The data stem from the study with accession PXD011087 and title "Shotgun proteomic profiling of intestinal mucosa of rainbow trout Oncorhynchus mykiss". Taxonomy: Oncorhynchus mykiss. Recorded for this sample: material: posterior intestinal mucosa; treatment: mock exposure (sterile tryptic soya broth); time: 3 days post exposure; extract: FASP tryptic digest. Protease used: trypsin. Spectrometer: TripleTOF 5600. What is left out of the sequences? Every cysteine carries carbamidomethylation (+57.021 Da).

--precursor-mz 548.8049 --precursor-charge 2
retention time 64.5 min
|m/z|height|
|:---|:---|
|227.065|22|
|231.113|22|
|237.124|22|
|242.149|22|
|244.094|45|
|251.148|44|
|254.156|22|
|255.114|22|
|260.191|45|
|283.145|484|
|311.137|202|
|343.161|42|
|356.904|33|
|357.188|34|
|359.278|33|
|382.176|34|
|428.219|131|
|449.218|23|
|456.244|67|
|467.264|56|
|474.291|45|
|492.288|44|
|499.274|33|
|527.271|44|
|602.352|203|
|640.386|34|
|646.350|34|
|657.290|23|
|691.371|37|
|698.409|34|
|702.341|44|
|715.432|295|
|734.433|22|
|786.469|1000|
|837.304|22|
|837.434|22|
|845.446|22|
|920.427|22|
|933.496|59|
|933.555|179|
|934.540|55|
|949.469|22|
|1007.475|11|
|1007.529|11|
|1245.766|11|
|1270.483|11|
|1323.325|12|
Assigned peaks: 242.15: IQ internal, 244.09: QD internal, 283.15: a2+, 311.14: b2+, 343.16: QDV internal, 382.18: b3+, 456.24: IQDV internal, 474.29: y4+, 602.35: y5+, 698.41: y6-NH3+, 715.43: y6+, 786.47: y7+
Call: YFAIQDVIK
Estimated probability: 99%
Modifications: none
Molecular formula: C53H81N11O14
Calculated mass: 1095.5964 Da
Precursor error: -1.1 ppm
Cleavages seen: 4 of 8